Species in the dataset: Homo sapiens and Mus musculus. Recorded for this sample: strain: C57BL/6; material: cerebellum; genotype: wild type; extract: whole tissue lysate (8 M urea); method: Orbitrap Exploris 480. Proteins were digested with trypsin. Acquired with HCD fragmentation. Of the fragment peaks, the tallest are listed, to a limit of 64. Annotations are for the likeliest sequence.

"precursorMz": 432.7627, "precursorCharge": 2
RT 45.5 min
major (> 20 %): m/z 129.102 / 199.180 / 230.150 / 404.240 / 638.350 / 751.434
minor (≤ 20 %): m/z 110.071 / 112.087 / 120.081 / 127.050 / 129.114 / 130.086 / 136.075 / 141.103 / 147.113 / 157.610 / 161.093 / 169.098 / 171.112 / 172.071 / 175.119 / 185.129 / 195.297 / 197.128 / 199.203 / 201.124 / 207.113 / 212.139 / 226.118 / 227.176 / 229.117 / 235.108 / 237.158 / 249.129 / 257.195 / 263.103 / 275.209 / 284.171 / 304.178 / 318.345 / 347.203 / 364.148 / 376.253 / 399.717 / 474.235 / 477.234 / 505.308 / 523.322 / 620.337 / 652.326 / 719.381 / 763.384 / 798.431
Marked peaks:
ion	m/z
y1 +K	147.113
y2 +K	275.209
y3 +T	376.253
y4 +F	523.322
y5 +D	638.350
y6 +I	751.434
b2 +LI	227.176
y1-H2O	129.102
y1-NH3	130.086
y2-H2O	257.195
y4-H2O	505.308
y5-H2O	620.337
a2	199.180
int. ID-CO	201.124
int. TK-H2O	212.139
int. ID	229.117
int. TK	230.150
int. DF-CO	235.108
int. DF	263.103
int. DFT	364.148
int. IDFT	477.234
Imm-F	120.081
Sequence: LIDFTKK, 0.99
Error: -0.9 ppm; Matched intensity: 74%; Backbone bonds with an ion: 6 of 6; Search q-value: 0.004; Neutral mass: 863.511 Da; Peptide ends: one end was not made by the enzyme